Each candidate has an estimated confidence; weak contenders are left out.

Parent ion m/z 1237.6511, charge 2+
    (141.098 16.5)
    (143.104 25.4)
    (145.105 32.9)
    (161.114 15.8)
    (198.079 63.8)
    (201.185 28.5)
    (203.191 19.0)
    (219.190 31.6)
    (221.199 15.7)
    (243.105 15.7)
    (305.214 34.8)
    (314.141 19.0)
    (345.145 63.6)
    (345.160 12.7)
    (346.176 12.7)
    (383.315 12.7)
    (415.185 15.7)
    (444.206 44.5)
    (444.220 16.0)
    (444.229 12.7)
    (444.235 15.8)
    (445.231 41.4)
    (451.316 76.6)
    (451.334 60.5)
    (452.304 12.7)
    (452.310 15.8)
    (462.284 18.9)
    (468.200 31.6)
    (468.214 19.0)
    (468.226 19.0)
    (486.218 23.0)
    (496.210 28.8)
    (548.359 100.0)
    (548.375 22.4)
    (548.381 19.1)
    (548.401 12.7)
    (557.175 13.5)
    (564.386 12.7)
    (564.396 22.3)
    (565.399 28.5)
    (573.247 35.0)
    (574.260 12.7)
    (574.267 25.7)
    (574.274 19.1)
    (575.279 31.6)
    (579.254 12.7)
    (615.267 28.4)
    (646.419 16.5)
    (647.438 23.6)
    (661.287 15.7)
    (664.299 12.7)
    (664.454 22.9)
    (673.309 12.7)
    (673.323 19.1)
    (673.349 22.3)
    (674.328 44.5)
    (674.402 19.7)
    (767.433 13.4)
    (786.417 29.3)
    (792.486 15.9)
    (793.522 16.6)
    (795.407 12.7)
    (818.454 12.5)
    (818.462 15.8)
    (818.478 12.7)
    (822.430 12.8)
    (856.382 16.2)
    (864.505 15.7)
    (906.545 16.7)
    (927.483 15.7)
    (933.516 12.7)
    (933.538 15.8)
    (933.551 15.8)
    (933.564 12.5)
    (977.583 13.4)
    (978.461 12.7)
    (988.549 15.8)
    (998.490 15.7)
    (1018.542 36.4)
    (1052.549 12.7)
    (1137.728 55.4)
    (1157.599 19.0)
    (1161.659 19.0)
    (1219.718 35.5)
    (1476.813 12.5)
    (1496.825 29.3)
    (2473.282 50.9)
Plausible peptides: {"[Acetyl]-AEATAEQLAATTINDDGIVPK[iTRAQ8plex]": 0.90}
Chemical formula: C99[13C]7H176N27[15N]O39 | Monoisotopic mass: 2473.2855 Da | Intensity explained: 15% | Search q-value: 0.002 | Observed mass: 2473.288 Da | Residues whose order the peaks leave open: A1-A3, Q7-A10, T11-I13, N14-I18
Explained peaks:
- 451.316: y1+
- 305.214: cleaved tag
- 615.267: b6+
- 647.438: y3+
- 486.218: b5+
- 548.375: y2+
- 314.141: b3+
- 468.214: b5-H2O+
- 1161.659: y8+
- 415.185: b4+
- 998.490: b10+
- 1476.813: y11+

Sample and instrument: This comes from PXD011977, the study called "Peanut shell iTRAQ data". The sample derives from Arachis hypogaea. Conditions of this sample: run type: fraction series; material: shell; extract: high-pH reversed-phase peptide fraction; itraq channels: mixed treatment conditions. Protein digestion was performed with trypsin. Mass spectrometer used: TripleTOF 5600.